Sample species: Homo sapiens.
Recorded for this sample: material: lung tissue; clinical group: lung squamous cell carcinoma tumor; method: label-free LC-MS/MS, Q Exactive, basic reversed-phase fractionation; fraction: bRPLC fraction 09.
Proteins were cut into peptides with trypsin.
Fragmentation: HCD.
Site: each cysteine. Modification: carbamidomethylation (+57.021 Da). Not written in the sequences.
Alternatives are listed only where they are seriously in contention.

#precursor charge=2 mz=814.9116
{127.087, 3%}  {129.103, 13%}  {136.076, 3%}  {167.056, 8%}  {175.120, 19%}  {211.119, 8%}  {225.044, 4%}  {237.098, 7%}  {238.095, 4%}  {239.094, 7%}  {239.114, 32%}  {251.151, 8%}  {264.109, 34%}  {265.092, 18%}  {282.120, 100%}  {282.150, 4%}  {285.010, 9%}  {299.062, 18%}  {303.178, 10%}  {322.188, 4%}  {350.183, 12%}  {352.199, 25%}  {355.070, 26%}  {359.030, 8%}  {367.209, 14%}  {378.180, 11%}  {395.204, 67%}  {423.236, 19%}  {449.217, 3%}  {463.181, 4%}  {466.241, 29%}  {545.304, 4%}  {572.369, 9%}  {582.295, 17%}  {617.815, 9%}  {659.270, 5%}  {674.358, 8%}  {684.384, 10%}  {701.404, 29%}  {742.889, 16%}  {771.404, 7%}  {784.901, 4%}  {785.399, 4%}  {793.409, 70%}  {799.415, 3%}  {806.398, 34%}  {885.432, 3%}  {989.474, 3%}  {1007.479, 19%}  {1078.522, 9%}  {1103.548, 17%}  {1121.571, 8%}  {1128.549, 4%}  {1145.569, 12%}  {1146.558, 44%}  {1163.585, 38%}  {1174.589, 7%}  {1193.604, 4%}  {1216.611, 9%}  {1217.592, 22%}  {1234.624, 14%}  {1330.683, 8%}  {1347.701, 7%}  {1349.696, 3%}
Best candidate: (carb)-THLAPYSDELRQR
Confidence in the match: 0.99
Modifications: carbamylation on the N-terminus; Precursor error: +1.2 ppm; Protein: Apolipoprotein A-I (APOA1, P02647); Residues: 185-197; Species: Homo sapiens; Observed mass: 1627.809 Da; Stretches of unproven order: P5-D8, L10-R11
Peak labels: y1 (175.120); y2 (303.178); y4 (572.369); y5 (701.404); y9 (1163.585); y9 2+ (582.295); y10 (1234.624); y10 2+ (617.815); y11 (1347.701); y11 2+ (674.358); y12 2+ (742.889); b2 (282.120); b3 (395.204); b4 (466.241); y5-NH3 (684.384); y6-NH3 (799.415); y9-H2O (1145.569); y9-NH3 (1146.558); y10-H2O (1216.611); y10-NH3 (1217.592); y11-NH3 (1330.683); b2-H2O (264.109); a3 (367.209); precursor-NH3 2+ (806.398); internal-HL (251.151); internal-HLA (322.188); internal-PYSD (463.181); imm Y (136.076)